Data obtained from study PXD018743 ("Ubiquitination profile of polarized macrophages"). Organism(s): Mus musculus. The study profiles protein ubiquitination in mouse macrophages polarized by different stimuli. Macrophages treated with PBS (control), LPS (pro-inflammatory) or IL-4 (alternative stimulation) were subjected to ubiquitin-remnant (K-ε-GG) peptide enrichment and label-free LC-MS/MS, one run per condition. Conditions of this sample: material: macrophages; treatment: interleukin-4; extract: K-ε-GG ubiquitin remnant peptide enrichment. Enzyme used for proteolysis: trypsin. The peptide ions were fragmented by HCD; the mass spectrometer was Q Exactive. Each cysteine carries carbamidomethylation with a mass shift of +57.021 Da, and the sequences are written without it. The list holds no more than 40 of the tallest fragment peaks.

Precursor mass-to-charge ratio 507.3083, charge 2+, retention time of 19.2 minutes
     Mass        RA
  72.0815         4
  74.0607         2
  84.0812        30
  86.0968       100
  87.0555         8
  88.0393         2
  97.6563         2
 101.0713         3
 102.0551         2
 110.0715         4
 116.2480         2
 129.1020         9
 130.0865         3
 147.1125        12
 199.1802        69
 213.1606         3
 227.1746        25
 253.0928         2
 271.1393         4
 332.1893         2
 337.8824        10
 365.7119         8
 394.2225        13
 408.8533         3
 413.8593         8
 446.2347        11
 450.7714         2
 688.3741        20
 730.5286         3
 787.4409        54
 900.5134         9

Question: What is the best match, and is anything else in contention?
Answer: IIVK[GG]NNAK
How sure: 0.99
Alternatives: none close

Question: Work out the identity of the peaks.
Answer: 86.0968 = L/I immonium, 199.1802 = a2, 787.4409 = y6, 84.0812 = K-NH3 immonium, 227.1746 = b2, 688.3741 = y5, 394.2225 = y6++, 147.1125 = y1, 446.2347 = y4, 129.1020 = y1-H2O, 900.5134 = y7, 87.0555 = N immonium, 72.0815 = V immonium, 213.1606 = int IV, 130.0865 = y1-NH3, 332.1893 = y3, 450.7714 = y7++

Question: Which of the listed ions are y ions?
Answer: y1, y3, y4, y5, y6 and y7.

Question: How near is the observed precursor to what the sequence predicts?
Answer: Calc. m/z 507.3087, error -0.9 ppm.

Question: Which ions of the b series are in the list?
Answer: b2.